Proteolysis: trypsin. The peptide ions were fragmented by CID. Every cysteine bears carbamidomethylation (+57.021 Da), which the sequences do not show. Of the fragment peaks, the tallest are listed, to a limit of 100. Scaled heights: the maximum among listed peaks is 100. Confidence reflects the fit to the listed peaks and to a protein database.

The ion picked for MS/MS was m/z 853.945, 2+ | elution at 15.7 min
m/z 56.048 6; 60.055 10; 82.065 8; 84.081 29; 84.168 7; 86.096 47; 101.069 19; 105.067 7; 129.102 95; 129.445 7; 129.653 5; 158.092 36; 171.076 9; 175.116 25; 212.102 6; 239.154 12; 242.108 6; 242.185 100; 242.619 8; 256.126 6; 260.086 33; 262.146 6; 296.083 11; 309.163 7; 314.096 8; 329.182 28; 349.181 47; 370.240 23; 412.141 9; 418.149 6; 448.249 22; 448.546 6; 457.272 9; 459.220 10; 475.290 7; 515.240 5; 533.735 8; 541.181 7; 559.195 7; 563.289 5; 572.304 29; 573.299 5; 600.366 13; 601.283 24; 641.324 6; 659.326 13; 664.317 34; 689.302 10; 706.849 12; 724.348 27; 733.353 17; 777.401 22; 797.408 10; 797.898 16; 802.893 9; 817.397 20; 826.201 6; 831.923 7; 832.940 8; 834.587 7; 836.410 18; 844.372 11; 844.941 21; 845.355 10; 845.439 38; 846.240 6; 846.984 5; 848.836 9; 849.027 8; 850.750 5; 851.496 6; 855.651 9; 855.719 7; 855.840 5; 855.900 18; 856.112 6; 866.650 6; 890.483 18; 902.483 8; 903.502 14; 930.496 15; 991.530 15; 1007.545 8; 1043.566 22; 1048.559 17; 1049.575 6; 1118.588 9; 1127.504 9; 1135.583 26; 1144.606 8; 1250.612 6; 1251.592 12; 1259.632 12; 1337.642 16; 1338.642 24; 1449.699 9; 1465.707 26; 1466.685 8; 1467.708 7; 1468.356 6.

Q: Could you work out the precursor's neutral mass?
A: In daltons, 1705.875, from (m/z − 1.00728) × 2.

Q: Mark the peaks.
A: {"242.185": "b2", "86.096": "immonium L/I", "349.181": "y3", "845.439": "p-NH3++", "158.092": "y1-NH3", "664.317": "y6", "260.086": "int(DSG)", "84.081": "immonium K-NH3", "572.304": "b5", "724.348": "y14-H2O++", "1465.707": "y14", "1135.583": "y11", "175.116": "y1", "1338.642": "y13 13C", "370.240": "b3", "448.249": "y4", "777.401": "y7", "1043.566": "b10", "844.941": "p-H2O++", "817.397": "b8", "101.069": "immonium Q", "890.483": "y8", "1048.559": "y10", "733.353": "y14++", "1337.642": "y13", "930.496": "b9", "991.530": "y9", "659.326": "b6", "1259.632": "b12", "797.408": "y15++", "457.272": "b4", "902.483": "a9", "1144.606": "b11", "1250.612": "y12", "262.146": "y2", "418.149": "int(QSDS)", "641.324": "b6-H2O"}

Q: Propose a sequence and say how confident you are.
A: LKQSDSGTLITDVSSR, very strong, 99%